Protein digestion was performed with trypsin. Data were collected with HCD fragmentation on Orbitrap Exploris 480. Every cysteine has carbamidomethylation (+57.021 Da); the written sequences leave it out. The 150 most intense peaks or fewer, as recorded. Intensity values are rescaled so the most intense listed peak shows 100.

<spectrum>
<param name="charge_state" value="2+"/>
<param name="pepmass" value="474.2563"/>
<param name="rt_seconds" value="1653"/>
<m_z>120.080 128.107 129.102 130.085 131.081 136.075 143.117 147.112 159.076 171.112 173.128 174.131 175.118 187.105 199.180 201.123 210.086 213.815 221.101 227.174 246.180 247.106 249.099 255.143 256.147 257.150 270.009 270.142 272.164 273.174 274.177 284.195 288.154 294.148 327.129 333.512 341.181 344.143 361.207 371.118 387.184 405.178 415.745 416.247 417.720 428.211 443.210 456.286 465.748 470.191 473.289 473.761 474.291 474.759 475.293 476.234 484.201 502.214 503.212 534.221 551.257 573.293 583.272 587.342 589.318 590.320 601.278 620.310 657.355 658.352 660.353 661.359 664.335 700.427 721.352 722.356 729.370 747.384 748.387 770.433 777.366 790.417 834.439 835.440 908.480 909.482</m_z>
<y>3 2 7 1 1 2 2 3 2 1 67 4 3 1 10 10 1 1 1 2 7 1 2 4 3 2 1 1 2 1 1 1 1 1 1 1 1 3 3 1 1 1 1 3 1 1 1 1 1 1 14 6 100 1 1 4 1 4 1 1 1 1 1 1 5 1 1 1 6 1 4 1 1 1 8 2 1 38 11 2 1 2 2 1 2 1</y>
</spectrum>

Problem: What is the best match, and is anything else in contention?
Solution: SISALDDVK
Chance of being right: 0.99

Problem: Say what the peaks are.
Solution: y1 147.11, y2 246.18, y3 361.21, y4 476.23, y5 589.32, y6 660.35, y7 747.38, b2 201.12, b3 288.15, y1-H2O 129.10, y1-NH3 130.09, y7-H2O 729.37, b3-H2O 270.14, b4-H2O 341.18, a2 173.13, internal SA-CO 131.08, internal SA 159.08, internal LDD 344.14, internal SALD 387.18, internal LDDV 443.21, a2+i 174.13, y5+i 590.32, y6+i 661.36, y7+i 748.39

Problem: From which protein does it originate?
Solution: Probable prefoldin subunit 5 (pfd-5, Q21993), residues 49 to 57.

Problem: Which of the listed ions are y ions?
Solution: y1, y2, y3, y4, y5, y6 and y7.